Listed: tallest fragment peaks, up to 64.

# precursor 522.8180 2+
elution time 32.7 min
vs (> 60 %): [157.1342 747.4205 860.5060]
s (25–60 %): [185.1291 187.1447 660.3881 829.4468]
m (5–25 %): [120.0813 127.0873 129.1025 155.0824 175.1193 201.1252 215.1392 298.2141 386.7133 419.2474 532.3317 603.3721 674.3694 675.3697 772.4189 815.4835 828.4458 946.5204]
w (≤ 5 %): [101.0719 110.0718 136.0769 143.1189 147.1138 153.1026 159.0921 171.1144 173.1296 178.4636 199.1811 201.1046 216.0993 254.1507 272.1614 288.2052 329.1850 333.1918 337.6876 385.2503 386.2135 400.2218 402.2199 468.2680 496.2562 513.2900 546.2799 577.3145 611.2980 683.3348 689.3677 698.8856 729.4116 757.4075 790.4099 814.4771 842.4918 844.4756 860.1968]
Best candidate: AILSGALMLR
Confidence in the match: 0.99
Chemical formula: C46H85N13O12S; Monoisotopic mass: 1043.6161 Da; Bonds covered: 8 of 9; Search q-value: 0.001; Precursor neutral mass: 1043.621 Da; Peptide ends: one end was not made by the enzyme; Order not fixed by the main ion series: A1-I2
Matched peaks: y(7) = 747.4205; y(8) = 860.5060; a(2) = 157.1342; b(2) = 185.1291; y(6) = 660.3881; y(4) = 532.3317; y(1) = 175.1193; internal LS = 201.1252; y(5) = 603.3721; y(3) = 419.2474; b(3) = 298.2141; y(8)-H2O = 842.4918; internal LS-CO = 173.1296; y(7)-H2O = 729.4116; internal LSGA = 329.1850; internal SGA = 216.0993; b(4) = 385.2503; y(2) = 288.2052; y(3)-NH3 = 402.2199

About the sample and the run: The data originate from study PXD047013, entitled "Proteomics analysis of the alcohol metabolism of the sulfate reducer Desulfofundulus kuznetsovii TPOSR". The biological source of the sample is Desulfofundulus sp. TPOSR. The sample: strain: TPOSR (DSM 110707); genome: GCF_011393055.1; material: cells; treatment: lactate (20 mM) as electron donor; time: mid-exponential phase. Enzyme: trypsin. Acquisition details: instrument Orbitrap Exploris 480, fragmentation HCD.